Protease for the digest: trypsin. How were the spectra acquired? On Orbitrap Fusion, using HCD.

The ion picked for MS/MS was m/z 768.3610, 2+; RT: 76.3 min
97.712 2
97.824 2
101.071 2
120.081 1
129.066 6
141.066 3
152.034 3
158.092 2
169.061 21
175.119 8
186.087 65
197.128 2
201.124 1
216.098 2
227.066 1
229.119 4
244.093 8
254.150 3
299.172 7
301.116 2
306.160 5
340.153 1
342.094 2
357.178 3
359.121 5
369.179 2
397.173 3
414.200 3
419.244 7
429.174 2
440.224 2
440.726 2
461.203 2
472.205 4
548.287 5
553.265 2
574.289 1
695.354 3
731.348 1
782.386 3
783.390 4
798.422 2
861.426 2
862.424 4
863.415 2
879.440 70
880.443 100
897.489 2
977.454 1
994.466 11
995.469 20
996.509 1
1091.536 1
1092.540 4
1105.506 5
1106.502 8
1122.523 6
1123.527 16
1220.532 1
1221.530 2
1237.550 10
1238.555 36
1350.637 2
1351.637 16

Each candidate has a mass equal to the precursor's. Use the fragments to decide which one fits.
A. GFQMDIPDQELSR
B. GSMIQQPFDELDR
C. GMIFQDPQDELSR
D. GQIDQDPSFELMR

Option: D; peptide: GQIDQDPSFELMR. Count of matched b and y ions: 1 for A, 1 for B, 1 for C and 15 for D.

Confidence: secure
Fragment ions:
101.071: imm. Q
120.081: imm. F
158.092: a2
169.061: b2-NH3
175.119: y1
186.087: b2
201.124: int. ID-CO
216.098: int. DQ-CO
229.119: int. ID
244.093: int. DQ
299.172: b3
306.160: y2
357.178: int. QID
359.121: int. DQD
397.173: b4-NH3
414.200: b4
419.244: y3
440.224: y7++
461.203: int. PSFE
472.205: int. IDQD
548.287: y4
574.289: int. PSFEL
695.354: y5
782.386: y6
861.426: y7-H2O
879.440: y7
994.466: y8
1105.506: y9-NH3
1122.523: y9
1220.532: y10-NH3
1237.550: y10
1350.637: y11